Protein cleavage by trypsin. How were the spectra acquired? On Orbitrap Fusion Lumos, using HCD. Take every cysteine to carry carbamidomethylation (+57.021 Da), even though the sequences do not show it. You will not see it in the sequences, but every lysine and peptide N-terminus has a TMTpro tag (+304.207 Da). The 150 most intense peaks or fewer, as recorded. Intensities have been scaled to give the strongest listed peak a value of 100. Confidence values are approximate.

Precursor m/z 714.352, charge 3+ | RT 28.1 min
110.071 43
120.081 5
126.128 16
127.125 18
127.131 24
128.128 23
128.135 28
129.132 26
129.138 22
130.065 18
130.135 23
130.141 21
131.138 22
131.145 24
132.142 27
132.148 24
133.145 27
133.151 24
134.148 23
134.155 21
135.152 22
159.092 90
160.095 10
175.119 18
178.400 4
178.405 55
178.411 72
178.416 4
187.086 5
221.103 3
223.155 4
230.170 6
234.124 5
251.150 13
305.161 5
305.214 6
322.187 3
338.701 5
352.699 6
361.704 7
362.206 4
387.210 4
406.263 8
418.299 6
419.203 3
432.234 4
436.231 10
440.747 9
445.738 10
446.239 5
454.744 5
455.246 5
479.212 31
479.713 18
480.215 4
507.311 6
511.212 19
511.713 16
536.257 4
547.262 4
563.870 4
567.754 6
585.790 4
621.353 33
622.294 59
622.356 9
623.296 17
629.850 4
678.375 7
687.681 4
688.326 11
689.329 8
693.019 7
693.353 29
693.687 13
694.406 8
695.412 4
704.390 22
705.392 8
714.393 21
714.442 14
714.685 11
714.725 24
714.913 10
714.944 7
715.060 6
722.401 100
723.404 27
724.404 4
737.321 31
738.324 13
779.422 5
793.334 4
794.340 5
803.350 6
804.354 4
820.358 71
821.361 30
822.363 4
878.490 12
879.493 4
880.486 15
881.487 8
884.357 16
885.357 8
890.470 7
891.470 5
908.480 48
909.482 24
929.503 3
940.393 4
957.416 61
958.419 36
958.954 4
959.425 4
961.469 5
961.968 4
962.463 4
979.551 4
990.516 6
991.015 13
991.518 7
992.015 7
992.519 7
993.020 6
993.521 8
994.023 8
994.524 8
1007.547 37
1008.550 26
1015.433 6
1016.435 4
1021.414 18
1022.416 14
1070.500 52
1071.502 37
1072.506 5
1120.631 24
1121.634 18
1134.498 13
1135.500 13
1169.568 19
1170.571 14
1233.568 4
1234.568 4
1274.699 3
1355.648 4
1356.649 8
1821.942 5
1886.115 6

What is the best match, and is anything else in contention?
TTNTWVLHM[+15.9949]DGENFR (confidence 99%)

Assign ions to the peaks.
110.071 Imm-H | 120.081 Imm-F | 126.128 reporter ion | 127.125 reporter ion | 127.131 reporter ion | 128.128 reporter ion | 128.135 reporter ion | 129.132 reporter ion | 129.138 reporter ion | 130.135 reporter ion | 130.141 reporter ion | 131.138 reporter ion | 131.145 reporter ion | 132.142 reporter ion | 132.148 reporter ion | 133.145 reporter ion | 133.151 reporter ion | 134.148 reporter ion | 134.155 reporter ion | 135.152 reporter ion | 159.092 Imm-W | 160.095 Imm-W 13C | 175.119 y(1) | 223.155 int. LH-CO | 251.150 int. LH | 305.161 y(2)-NH3 | 305.214 cleaved tag | 322.187 y(2) | 406.263 b(1) | 419.203 y(3)-NH3 | 436.231 y(3) | 479.212 y(8)-CH4SO 2+ | 479.713 y(8)-CH4SO 2+ 13C | 480.215 y(8)-CH4SO 2+ 13C2 | 507.311 b(2) | 511.212 y(8) 2+ | 511.713 y(8) 2+ 13C | 547.262 y(4)-H2O | 567.754 y(9) 2+ | 621.353 b(3) | 622.294 y(5) | 622.356 b(3) 13C | 623.296 y(5) 13C | 693.019 parent-CH4SO 3+ | 694.406 a(4) | 695.412 a(4) 13C | 704.390 b(4)-H2O | 705.392 b(4)-H2O 13C | 722.401 b(4) | 723.404 b(4) 13C | 724.404 b(4) 13C2 | 737.321 y(6) | 738.324 y(6) 13C | 820.358 y(7)-CH4SO | 821.361 y(7)-CH4SO 13C | 822.363 y(7)-CH4SO 13C2 | 880.486 a(5) | 881.487 a(5) 13C | 884.357 y(7) | 885.357 y(7) 13C | 890.470 b(5)-H2O | 891.470 b(5)-H2O 13C | 908.480 b(5) | 909.482 b(5) 13C | 957.416 y(8)-CH4SO | 958.419 y(8)-CH4SO 13C | 959.425 y(8)-CH4SO 13C2 | 979.551 a(6) | 990.516 b(6)-NH3 | 991.518 b(6)-NH3 13C | 992.519 b(6)-NH3 13C2 | 993.521 b(6)-NH3 13C3 | 1007.547 b(6) | 1008.550 b(6) 13C | 1021.414 y(8) | 1022.416 y(8) 13C | 1070.500 y(9)-CH4SO | 1071.502 y(9)-CH4SO 13C | 1072.506 y(9)-CH4SO 13C2 | 1120.631 b(7) | 1121.634 b(7) 13C | 1134.498 y(9) | 1135.500 y(9) 13C | 1169.568 y(10)-CH4SO | 1170.571 y(10)-CH4SO 13C | 1233.568 y(10) | 1234.568 y(10) 13C | 1355.648 y(11)-CH4SO

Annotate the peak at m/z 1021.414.
The peak at m/z 1021.414 belongs to y(8), i.e. the last 8 residues (HMDGENFR), charge 1+.

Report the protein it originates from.
Fas apoptotic inhibitory molecule 1 (FAIM, Q9NVQ4), residues 96 to 110.